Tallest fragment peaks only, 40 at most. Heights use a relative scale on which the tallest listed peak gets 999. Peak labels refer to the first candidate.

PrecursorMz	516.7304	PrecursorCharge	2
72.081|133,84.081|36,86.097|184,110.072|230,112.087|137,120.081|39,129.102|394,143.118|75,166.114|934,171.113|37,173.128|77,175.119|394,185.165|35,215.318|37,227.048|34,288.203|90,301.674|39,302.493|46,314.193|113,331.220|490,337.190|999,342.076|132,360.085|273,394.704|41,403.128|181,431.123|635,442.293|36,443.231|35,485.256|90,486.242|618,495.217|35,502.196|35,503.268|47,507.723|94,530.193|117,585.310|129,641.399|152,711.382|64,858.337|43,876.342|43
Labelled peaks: 175.12 y1; 331.22 y2; 503.27 y4; 301.67 y5^2+; 337.19 y6^2+; 394.70 y7^2+; 360.09 b3; 431.12 b4; 530.19 b5; 858.34 b8; 314.19 y2-NH3; 485.26 y4-H2O; 486.24 y4-NH3; 585.31 y5-NH3; 227.05 b2-H2O; 342.08 b3-H2O; 403.13 a4; 502.20 a5; 507.72 precursor-H2O^2+; 143.12 AV-CO internal; 171.11 AV internal; 72.08 immonium V; 112.09 immonium R-NH3
Interpretation: C[Pyro-carbamidomethyl]TDAVGDRR
How sure: fair, 75%
Runners-up: another sequence or form [speculative, 25%]

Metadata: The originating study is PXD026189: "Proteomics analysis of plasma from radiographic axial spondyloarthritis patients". Sample origin: Homo sapiens. The sample: material: depleted plasma; time: baseline; treatment: none (pre-treatment); clinical group: axial spondyloarthritis, non-responder. Digested with trypsin. MS instrument: Q Exactive HF.